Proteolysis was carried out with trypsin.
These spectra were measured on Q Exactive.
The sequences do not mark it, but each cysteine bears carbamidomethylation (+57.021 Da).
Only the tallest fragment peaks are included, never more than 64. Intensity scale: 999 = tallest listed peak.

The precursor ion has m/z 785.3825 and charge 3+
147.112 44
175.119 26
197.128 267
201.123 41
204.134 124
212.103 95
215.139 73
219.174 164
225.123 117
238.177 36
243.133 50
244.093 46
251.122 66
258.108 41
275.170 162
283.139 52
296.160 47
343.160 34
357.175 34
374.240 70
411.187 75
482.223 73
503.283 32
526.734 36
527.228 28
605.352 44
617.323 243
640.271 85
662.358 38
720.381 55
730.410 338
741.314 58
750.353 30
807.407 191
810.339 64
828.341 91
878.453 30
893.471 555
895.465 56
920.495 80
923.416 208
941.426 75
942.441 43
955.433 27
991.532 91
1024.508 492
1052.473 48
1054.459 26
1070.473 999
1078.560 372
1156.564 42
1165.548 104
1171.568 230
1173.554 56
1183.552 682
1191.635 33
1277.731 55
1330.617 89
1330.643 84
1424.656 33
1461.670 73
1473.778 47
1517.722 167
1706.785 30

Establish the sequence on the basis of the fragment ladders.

The precursor at m/z 785.3825 with charge 3+ has a neutral mass of 2353.126 Da.

y series | from C-terminus | start H2O + H+ (19.018):
y1 147.112: +128.094 = K
y2 204.134: +57.022 = G
y3 275.170: +71.036 = A
y4 374.240: +99.070 = V
y5 503.283: +129.043 = E
y6 617.323: +114.040 = N
y7 730.410: +113.087 = L/I
y8 893.471: +163.061 = Y
y9 1024.508: +131.037 = M
y10 1171.568: +147.060 = F
Last y ion to MH+: 1182.56 = residues not identified by this step

b series (read from the N-terminus; start 1.007, a proton):
b? 640.271: +639.264 = residues not identified by this step
b? 741.314: +101.043 = T
b? 828.341: +87.027 = S
b? 941.426: +113.085 = L/I
b? 1070.473: +129.047 = E
b? 1183.552: +113.079 = L/I
b? 1330.617: +147.065 = F
b? 1461.670: +131.053 = M

Reading, N- to C-terminus: <gap 639.264>TSLELFMYLNEVAGK (unresolved stretches are given as masses). Any L could be I.

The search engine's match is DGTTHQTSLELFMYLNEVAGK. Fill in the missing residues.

639.264: DGTTHQ, 639.261 by calculation
Total: 2353.126 Da calculated, 2353.126 Da from the precursor.

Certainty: 99%
Fragment ions:
y1: 147.112
internal SL: 201.123
y2: 204.134
internal LE-CO: 215.139
internal LE-H2O: 225.123
internal LE: 243.133
internal NE: 244.093
y3: 275.170
internal NEV: 343.160
internal LNE: 357.175
y4: 374.240
y5: 503.283
b10-H2O^2: 526.734
b10-NH3^2: 527.228
y6: 617.323
b6: 640.271
y7: 730.410
b7: 741.314
y14^2: 807.407
b8-H2O: 810.339
b8: 828.341
y8: 893.471
b9-H2O: 923.416
b9: 941.426
y9: 1024.508
b10-H2O: 1052.473
b10: 1070.473
b11-H2O: 1165.548
y10: 1171.568
b11: 1183.552
b12: 1330.617
b13: 1461.670